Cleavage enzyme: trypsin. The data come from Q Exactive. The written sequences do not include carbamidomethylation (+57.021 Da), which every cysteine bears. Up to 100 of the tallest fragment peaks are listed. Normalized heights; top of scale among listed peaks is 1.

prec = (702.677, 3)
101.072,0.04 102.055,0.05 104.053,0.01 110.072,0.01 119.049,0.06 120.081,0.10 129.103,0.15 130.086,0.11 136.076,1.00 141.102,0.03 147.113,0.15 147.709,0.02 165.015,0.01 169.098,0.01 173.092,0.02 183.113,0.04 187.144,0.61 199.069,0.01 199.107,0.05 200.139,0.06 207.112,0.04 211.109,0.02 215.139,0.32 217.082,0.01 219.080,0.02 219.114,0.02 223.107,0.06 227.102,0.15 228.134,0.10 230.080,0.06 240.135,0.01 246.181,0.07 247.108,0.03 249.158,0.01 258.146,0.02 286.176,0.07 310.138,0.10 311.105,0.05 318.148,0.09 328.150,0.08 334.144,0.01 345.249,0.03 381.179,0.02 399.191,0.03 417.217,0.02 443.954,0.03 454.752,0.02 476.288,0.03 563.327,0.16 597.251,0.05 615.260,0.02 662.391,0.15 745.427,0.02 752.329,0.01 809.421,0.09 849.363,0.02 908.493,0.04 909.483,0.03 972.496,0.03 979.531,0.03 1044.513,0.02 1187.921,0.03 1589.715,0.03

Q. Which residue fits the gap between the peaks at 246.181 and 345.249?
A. They sit 99.068 apart, and that matches valine (V) (residue mass 99.068).

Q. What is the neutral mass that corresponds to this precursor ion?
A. 2105.009 Da, which is the difference m/z − 1.00728 multiplied by 3.

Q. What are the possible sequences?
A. TLAPETASEYAYM[+15.9949]VSMVVK (confidence 0.99)

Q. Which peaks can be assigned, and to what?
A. imm(E) = 102.055; imm(M) = 104.053; y1-H2O = 129.103; y1-NH3 = 130.086; imm(Y) = 136.076; AP-CO internal = 141.102; y1 = 147.113; AP internal = 169.098; TA internal = 173.092; a2 = 187.144; SE-H2O internal = 199.069; PE-CO internal = 199.107; b2 = 215.139; SE internal = 217.082; SM internal = 219.080; PE internal = 227.102; y2 = 246.181; b3 = 286.176; PET-H2O internal = 310.138; YM[+15.9949] internal = 311.105; VSM internal = 318.148; PET internal = 328.150; M[+15.9949]VS internal = 334.144; y3 = 345.249; VSMV internal = 417.217; y4 = 476.288; y5 = 563.327; PETASE internal = 615.260; y6 = 662.391; y7-CH4SO = 745.427; y7 = 809.421; y8-CH4SO = 908.493; y8 = 972.496; y9-CH4SO = 979.531

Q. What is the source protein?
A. Peptide ABC transporter substrate-binding protein (FUT82_11305, A0AAE6IUE4, Treponema phagedenis), residues 123 to 141 (not unique: other genes encoding it, 1).

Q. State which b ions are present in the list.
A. b2 and b3.

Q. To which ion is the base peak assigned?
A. m/z 136.076 = imm(Y); the immonium ion of tyrosine.

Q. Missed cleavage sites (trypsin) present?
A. None.